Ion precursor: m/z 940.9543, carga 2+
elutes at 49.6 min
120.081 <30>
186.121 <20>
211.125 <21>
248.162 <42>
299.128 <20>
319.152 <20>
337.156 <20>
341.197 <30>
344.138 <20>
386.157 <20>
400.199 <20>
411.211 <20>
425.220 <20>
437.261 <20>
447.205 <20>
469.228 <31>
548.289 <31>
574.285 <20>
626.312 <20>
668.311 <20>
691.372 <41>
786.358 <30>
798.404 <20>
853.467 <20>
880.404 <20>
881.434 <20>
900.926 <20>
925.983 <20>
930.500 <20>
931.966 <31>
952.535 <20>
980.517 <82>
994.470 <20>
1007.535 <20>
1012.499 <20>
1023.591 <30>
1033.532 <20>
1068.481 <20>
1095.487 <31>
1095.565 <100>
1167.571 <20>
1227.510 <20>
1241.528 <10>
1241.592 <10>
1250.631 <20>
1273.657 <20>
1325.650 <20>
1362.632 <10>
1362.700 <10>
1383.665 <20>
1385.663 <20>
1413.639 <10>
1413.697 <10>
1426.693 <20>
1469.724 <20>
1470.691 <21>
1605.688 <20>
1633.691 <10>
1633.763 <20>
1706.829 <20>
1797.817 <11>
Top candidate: [Acetyl]-AARLPAC[Carbamidomethyl]VVDC[Carbamidomethyl]GTGYTK
Confidence: 90%
Chemical formula: C79H129N23O26S2; Monoisotopic mass: 1879.8921 Da; Share of listed intensity explained: 32%; Order not fixed by the main ion series: A1-R3, L4-V9, G12-T13, T16-K17
Interpreted peaks:
b10	1095.565
b9	980.517
y2	248.162
b10²⁺	548.289
precursor-H2O²⁺	931.966
b3	341.197
y7	786.358
b14	1470.691
b4-NH3	437.261
y6	626.312
b15	1633.763
y11-H2O	1241.528
b13	1413.639

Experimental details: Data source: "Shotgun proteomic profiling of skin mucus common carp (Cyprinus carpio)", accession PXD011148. The material is from Cyprinus carpio. The study examines how common carp skin mucus proteins change after exposure to the ciliate parasite Ichthyophthirius multifiliis. Fish were exposed by cohabitation with naturally infected gourami, and their skin mucus was sampled at 1 and 9 days post-exposure, alongside non-exposed controls (3 fish per group). Sample conditions: material: skin mucus; treatment: non-exposed control; group: non-exposed control. Digestion: trypsin. The spectra were recorded on TripleTOF 5600.